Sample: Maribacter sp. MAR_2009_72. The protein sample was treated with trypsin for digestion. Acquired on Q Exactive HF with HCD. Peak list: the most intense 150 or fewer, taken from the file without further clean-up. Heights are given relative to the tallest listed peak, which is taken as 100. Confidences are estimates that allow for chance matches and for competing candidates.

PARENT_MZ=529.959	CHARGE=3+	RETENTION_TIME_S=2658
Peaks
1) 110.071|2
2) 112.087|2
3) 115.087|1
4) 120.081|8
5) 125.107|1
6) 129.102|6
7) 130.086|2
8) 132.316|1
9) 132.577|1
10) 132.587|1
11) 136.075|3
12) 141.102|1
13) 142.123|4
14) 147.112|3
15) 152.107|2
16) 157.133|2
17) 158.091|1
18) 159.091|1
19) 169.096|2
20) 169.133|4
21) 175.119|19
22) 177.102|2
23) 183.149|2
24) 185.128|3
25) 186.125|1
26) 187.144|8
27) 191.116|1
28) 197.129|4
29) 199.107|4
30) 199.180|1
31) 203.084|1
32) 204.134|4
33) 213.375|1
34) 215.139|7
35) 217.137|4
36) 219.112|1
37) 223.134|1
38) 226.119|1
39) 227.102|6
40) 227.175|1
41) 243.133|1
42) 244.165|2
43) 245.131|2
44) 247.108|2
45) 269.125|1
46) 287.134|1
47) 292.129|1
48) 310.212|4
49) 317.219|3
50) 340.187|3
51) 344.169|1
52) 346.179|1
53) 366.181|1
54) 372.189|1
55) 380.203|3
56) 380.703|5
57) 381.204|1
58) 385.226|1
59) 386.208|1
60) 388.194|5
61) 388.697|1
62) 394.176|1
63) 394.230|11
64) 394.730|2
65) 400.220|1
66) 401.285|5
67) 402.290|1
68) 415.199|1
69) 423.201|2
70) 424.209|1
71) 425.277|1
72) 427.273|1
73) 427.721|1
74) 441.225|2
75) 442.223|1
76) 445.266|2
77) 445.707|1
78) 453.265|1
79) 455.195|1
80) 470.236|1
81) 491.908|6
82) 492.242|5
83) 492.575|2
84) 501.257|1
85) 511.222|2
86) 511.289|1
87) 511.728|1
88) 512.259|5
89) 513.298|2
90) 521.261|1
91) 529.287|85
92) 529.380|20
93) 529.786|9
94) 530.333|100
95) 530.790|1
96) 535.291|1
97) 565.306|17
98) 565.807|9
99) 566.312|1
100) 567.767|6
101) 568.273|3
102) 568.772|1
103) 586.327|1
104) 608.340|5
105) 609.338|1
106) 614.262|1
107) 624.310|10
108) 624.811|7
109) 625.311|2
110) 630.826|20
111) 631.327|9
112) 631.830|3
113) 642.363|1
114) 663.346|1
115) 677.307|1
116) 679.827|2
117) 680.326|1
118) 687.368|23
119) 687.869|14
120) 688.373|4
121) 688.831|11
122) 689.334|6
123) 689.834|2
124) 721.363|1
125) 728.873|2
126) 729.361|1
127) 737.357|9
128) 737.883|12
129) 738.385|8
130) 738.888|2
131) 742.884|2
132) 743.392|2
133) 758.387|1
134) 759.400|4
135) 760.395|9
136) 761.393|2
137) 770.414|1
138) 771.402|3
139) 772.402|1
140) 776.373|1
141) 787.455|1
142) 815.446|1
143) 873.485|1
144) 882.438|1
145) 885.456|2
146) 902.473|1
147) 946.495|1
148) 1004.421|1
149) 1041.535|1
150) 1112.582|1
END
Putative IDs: {"LTLMAGVDQSQLRR": 0.99}
Elemental formula: C66H118N22O21S
Share of listed intensity explained: 25%
Backbone bonds with an ion: 6 of 13
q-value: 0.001
Interpreted peaks: 175.119 -> y1; 787.455 -> y6; 394.230 -> y6^2; 902.473 -> y7; 565.306 -> y10^2; 630.826 -> y11^2; 687.368 -> y12^2; 215.139 -> b2; 158.091 -> y1-NH3; 427.273 -> y3-NH3; 642.363 -> y5-NH3; 385.226 -> y6-H2O^2; 885.456 -> y7-NH3; 1041.535 -> y9-NH3; 1112.582 -> y10-NH3; 197.129 -> b2-H2O; 310.212 -> b3-H2O; 187.144 -> a2; 346.179 -> internal TLM; 112.087 -> Imm-R-NH3; 394.730 -> y6^2+i; 565.807 -> y10^2+i; 566.312 -> y10^2+2i; 631.327 -> y11^2+i; 631.830 -> y11^2+2i; 687.869 -> y12^2+i; 688.373 -> y12^2+2i